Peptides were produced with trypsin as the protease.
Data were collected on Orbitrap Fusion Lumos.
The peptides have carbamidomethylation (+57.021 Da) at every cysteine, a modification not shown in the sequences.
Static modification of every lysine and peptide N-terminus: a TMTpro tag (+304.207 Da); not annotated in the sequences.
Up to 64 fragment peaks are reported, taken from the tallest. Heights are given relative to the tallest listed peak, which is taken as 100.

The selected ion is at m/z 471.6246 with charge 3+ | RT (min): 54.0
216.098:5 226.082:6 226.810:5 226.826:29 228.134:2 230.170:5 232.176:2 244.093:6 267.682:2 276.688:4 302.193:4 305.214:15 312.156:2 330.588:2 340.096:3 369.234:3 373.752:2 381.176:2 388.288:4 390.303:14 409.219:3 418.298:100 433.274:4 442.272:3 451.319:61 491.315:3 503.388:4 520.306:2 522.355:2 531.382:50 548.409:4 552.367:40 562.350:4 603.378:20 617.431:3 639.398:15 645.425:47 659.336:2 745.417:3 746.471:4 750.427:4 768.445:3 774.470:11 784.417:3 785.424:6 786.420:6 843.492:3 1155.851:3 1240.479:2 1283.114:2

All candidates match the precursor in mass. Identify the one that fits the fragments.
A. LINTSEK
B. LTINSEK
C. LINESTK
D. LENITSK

(C)

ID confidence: almost certain
Peaks accounted for:
418.298 b(1)
451.319 y(1)
531.382 b(2)
645.425 b(3)
552.367 y(2)
639.398 y(3)
305.214 intact tag
390.303 a(1)
774.470 b(4)
226.082 NE-18 internal
244.093 NE internal
216.098 NE-28 internal
746.471 a(4)
503.388 a(2)
276.688 y(2)^2
750.427 y(4)-18
617.431 a(3)
768.445 y(4)
843.492 b(5)-18
228.134 IN internal
267.682 y(2)-18^2